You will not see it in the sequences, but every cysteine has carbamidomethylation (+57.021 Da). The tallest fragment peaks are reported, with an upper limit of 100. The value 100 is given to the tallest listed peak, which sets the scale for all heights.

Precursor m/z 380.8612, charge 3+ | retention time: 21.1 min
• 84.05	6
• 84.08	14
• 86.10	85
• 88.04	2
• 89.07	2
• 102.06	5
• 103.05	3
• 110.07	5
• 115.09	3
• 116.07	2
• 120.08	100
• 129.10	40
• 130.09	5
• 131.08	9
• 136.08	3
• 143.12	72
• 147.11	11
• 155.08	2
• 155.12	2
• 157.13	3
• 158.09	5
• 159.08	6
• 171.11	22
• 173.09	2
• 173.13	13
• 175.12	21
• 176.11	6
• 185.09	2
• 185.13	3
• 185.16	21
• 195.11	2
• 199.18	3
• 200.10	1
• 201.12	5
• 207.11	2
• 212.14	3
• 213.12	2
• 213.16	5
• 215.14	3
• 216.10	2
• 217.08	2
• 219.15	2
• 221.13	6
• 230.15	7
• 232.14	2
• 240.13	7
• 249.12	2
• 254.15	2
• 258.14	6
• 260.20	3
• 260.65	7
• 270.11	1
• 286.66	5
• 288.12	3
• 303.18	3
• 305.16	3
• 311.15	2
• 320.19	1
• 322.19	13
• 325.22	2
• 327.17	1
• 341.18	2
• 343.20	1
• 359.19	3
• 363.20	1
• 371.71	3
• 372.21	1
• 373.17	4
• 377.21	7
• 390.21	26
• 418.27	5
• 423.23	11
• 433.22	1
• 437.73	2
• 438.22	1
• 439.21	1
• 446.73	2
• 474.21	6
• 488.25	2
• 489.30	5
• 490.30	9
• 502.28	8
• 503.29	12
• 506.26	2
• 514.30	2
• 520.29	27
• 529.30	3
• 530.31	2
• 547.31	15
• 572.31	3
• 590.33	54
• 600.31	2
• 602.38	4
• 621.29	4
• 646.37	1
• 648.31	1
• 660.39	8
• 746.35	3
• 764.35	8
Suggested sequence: FTKEDPTFR
Estimated confidence: high
Lower-ranked matches: none
Mods: none
Molecular formula: C52H77N13O16
Calculated mass: 1139.5611 Da
Precursor error: +0.6 ppm
Share of listed intensity explained: 32%
Bonds covered: 7 of 8
From protein: Elongation factor G 1 (fusA1, Q1D9P5)
Protein positions: 430-438
Residues whose order the peaks leave open: F1-T2
Interpreted peaks:
imm E-H2O	84.05
imm K-NH3	84.08
imm D	88.04
imm E	102.06
imm F	120.08
y1-NH3	158.09
y1	175.12
a2	221.13
b2	249.12
y4²⁺	260.65
y2-NH3	305.16
b5²⁺	311.15
y2	322.19
internal TKE-H2O	341.18
internal TKE	359.19
internal KED	373.17
b3	377.21
y3	423.23
y7-H2O²⁺	437.73
y7-NH3²⁺	438.22
y7²⁺	446.73
b4-H2O	488.25
y4-H2O	502.28
b4	506.26
y4	520.29
b5	621.29
y6-H2O	746.35
y6	764.35

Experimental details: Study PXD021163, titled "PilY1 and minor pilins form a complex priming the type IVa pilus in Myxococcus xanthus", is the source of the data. organism=Myxococcus xanthus DK 1622. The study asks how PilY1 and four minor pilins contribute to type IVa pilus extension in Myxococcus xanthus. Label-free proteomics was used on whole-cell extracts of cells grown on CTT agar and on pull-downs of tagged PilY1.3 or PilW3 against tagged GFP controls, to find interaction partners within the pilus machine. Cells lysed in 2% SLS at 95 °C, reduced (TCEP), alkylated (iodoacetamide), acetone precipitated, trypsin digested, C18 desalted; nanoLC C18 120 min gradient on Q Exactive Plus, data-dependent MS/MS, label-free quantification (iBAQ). Recorded for this sample: strain: DK1622 derivative. Cleaved with trypsin.